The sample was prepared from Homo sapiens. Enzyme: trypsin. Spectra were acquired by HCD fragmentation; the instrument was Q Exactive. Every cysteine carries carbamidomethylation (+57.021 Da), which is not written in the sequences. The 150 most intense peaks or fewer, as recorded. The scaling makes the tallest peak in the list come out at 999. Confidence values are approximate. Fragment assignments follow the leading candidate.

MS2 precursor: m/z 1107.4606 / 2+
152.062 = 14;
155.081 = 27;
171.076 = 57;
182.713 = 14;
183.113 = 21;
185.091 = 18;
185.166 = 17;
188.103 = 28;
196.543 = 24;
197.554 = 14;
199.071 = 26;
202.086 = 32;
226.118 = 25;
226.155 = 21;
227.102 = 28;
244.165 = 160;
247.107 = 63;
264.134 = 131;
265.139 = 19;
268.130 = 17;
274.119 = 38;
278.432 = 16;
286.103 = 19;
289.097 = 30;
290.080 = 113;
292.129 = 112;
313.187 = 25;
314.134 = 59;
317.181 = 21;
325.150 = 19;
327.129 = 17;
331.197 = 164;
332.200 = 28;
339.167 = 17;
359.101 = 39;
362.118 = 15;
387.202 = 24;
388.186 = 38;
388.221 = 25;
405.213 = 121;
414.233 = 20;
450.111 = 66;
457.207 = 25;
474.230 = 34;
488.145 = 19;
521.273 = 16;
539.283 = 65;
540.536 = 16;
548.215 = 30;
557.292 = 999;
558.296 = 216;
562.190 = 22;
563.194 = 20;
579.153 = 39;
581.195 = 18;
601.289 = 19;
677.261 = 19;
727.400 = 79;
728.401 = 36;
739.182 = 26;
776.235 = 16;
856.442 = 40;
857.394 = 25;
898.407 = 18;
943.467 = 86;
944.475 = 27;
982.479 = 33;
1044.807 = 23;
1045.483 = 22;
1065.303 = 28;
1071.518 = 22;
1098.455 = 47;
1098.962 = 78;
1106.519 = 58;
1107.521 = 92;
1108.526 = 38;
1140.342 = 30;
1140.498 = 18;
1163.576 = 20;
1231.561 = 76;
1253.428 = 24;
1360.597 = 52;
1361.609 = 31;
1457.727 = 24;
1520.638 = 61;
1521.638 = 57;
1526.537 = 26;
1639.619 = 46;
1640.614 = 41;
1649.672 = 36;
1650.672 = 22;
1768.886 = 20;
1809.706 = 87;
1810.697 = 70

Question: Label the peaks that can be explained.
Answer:
- y_2, 244.165
- y_3, 331.197
- y_5, 557.292
- y_7, 727.400
- y_8, 856.442
- y_9, 943.467
- y_11, 1231.561
- y_12, 1360.597
- y_13, 1520.638
- y_14, 1649.672
- y_15, 1809.706
- b_2, 292.129
- b_3, 405.213
- y_2-H2O, 226.155
- y_3-H2O, 313.187
- y_5-H2O, 539.283
- b_2-H2O, 274.119
- b_3-H2O, 387.202
- b_3-NH3, 388.186
- b_4-NH3, 548.215
- b_5-NH3, 677.261
- b_9-H2O, 1253.428
- b_12-H2O, 1526.537
- b_13-H2O, 1639.619
- a_2, 264.134
- parent-H2O^2, 1098.455
- int(SP), 185.091
- int(PE), 227.102
- int(CQ), 289.097
- int(CE), 290.080
- int(PES), 314.134
- int(CEC), 450.111
- int(ICEC), 563.194
- int(CECE), 579.153
- a_2 isotope, 265.139
- y_3 isotope, 332.200
- y_5 isotope, 558.296
- y_7 isotope, 728.401
- y_9 isotope, 944.475
- parent-H2O^2 isotope, 1098.962
- y_12 isotope, 1361.609
- y_13 isotope, 1521.638
- b_13-H2O isotope, 1640.614
- y_14 isotope, 1650.672
- y_15 isotope, 1810.697

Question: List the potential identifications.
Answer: QYICECECQSEGIPESPK
P(correct): 0.99

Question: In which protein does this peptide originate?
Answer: Integrin beta-1 (ITGB1, P05556), residues 459 to 476.

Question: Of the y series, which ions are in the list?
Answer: y2, y3, y5, y7, y8, y9, y11, y12, y13, y14 and y15.